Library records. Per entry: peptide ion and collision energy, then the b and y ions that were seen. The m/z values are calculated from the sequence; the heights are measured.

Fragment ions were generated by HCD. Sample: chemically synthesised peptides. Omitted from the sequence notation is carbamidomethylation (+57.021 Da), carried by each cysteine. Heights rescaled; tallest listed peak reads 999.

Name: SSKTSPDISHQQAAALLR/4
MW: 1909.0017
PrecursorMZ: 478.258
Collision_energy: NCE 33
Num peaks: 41
175.071 65 b2
175.119 343 y1
201.147 34 y3++
236.666 16 y4++
288.203 320 y2
294.653 23 b6++
303.166 64 b3
352.167 66 b7++
390.191 47 b11+++
401.287 418 y3
404.214 91 b4
432.877 25 b12+++
452.225 21 b9++
472.324 999 y4
473.928 45 y13+++
491.246 236 b5
504.291 160 y9++
520.754 33 b10++
543.361 591 y5
547.807 257 y10++
579.304 27 b17+++
584.783 224 b11++
588.299 72 b6
604.349 90 y11++
614.398 215 y6
648.813 353 b12++
661.862 100 y12++
684.331 146 b13++
703.326 310 b7
710.389 94 y13++
719.850 33 b14++
742.457 168 y7
753.905 20 y14++
755.368 25 b15++
804.429 40 y15++
816.410 22 b8
870.516 216 y8
903.442 29 b9
1007.574 27 y9
1040.501 45 b10
1094.607 21 y10

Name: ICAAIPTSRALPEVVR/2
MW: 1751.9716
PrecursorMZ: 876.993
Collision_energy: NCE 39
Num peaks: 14
175.119 975 y1
274.122 557 b2
345.159 999 b3
373.256 198 y3
416.196 583 b4
599.351 205 y5
612.857 129 y11++
626.348 85 b12++
712.435 69 y6
740.436 79 y14++
783.472 156 y7
820.451 86 y15++
1224.706 74 y11
1380.730 115 b13

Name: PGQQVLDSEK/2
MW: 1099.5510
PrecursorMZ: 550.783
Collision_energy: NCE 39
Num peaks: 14
147.113 957 y1
155.081 791 b2
276.155 182 y2
283.140 738 b3
363.187 999 y3
411.199 456 b4
478.214 845 y4
510.267 332 b5
591.298 779 y5
690.367 637 y6
738.378 273 b7
818.425 252 y7
946.484 176 y8
1003.505 764 y9

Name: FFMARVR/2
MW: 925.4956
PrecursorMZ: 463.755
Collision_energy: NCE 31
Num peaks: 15
175.119 999 y1
251.166 56 y4++
274.187 155 y2
295.144 731 b2
316.687 268 y5++
327.165 13 b5++
390.221 701 y6++
426.185 67 b3
430.288 57 y3
497.222 16 b4
501.326 277 y4
632.366 744 y5
653.323 408 b5
752.391 182 b6
779.435 228 y6

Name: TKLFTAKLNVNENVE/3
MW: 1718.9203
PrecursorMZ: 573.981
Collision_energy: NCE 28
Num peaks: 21
148.060 999 y1
230.150 212 b2
247.129 197 y2
296.179 9 b5++
343.234 107 b3
361.172 9 y3
395.745 8 b7++
452.287 27 b8++
490.302 92 b4
509.308 95 b9++
558.842 155 b10++
591.350 50 b5
615.864 238 b11++
662.387 101 b6
680.385 378 b12++
737.407 964 b13++
786.941 228 b14++
790.482 20 b7
903.566 20 b8
1116.678 44 b10
1473.806 9 b13

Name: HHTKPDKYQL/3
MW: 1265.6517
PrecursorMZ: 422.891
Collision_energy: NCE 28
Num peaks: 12
132.102 372 y1
252.638 435 b4++
275.125 999 b2
376.173 157 b3
382.203 499 y6++
422.725 129 b7++
423.224 638 y3
504.257 447 b8++
565.304 301 y9++
568.286 236 b9++
763.398 574 y6
844.442 101 b7